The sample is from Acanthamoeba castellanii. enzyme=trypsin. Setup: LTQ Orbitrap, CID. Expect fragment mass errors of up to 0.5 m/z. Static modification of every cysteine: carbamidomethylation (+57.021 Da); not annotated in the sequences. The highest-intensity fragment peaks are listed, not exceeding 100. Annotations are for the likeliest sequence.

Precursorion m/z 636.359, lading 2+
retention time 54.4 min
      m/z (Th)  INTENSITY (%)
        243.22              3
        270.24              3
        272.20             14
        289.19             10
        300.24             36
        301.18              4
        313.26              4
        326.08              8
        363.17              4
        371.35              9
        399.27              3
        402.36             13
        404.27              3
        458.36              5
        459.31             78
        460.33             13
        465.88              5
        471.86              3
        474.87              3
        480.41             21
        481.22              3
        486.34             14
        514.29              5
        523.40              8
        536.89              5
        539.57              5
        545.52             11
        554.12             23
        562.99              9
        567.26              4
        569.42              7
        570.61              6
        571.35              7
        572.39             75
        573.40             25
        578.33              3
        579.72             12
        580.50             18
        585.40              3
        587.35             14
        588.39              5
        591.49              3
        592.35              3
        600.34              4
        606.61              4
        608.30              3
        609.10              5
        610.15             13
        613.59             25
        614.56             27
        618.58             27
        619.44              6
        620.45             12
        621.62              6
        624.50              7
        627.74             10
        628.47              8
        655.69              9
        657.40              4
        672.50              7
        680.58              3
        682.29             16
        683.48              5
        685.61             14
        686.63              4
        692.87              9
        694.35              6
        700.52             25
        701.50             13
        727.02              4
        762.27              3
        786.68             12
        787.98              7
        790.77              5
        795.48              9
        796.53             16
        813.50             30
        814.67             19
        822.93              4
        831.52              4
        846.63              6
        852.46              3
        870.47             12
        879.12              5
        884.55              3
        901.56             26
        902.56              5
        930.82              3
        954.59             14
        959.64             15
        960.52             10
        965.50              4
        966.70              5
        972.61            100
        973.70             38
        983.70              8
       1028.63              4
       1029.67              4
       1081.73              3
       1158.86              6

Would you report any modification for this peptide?
No, none to report.

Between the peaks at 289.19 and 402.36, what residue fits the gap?
Spacing 113.17 -> leucine or isoleucine (L/I), residue mass 113.08.

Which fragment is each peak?
289.19,y2
402.36,y3
459.31,y4
572.39,y5
685.61,y6
786.68,y7
901.56,y8
972.61,y9
300.24,b2
371.35,b3
486.34,b4
587.35,b5
700.52,b6
813.50,b7
870.47,b8
983.70,b9
884.55,y8-NH3
954.59,y9-H2O
569.42,b5-H2O
795.48,b7-H2O
852.46,b8-H2O
458.36,a4
272.20,a2 or y2-NH3
460.33,y4 iso1
573.40,y5 iso1
588.39,b5 iso1
686.63,y6 iso1
701.50,b6 iso1
814.67,b7 iso1
902.56,y8 iso1
973.70,y9 iso1

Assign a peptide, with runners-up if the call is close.
#1 IWADTILGLNR (confident, 99%)

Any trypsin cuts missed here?
Zero missed sites.

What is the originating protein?
Inosine-uridine preferring nucleoside hydrolase (ACA1_265490, L8H1F8), residues 101 to 111.

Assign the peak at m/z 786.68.
The identity of the m/z 786.68 peak is y7: the last 7 residues (TILGLNR), charge 1+.